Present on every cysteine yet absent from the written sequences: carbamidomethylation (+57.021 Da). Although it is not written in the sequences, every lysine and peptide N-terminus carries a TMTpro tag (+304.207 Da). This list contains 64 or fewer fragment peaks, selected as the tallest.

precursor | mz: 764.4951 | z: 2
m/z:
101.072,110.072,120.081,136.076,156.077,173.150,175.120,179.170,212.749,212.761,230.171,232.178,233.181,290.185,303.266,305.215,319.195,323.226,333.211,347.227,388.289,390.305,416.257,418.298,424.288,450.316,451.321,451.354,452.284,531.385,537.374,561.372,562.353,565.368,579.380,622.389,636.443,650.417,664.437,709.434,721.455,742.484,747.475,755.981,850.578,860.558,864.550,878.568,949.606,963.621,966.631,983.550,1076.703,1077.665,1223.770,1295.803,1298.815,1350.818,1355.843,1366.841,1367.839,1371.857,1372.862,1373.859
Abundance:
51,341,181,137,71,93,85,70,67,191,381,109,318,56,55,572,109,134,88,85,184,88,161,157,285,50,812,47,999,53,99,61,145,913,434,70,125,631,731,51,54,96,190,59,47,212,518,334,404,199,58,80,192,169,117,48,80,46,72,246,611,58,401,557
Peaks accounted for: immonium Q at 101.072; immonium F at 120.081; whole tag at 305.215; a1 at 424.288; y1 at 451.321; b1 at 452.284; a2 at 537.374; y2-H2O at 561.372; y2-NH3 at 562.353; b2 at 565.368; y2 at 579.380; a3 at 636.443; y3 at 650.417; b3 at 664.437; b4-H2O at 747.475; parent-NH3++ at 755.981; a5 at 850.578; b5-H2O at 860.558; y5 at 864.550; b5 at 878.568; b6 at 949.606; y6 at 963.621; y7 at 1076.703; b7 at 1077.665
Putative IDs:
1. FLVTLAQK	confident
Chemical formula: C60[13C]14H124N12[15N]4O17 | Error: +4.9 ppm | Share of listed intensity explained: 59% | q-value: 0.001 | Residues the ladder does not order: T4-L5

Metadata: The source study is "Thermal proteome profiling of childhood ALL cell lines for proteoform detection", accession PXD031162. Organism: Homo sapiens. The sample: material: cells; health: childhood B cell precursor acute lymphoblastic leukemia; extract: soluble protein after heat treatment; fraction: 55. Proteins were digested with trypsin. Fragment spectra were generated by HCD and measured on Q Exactive HF.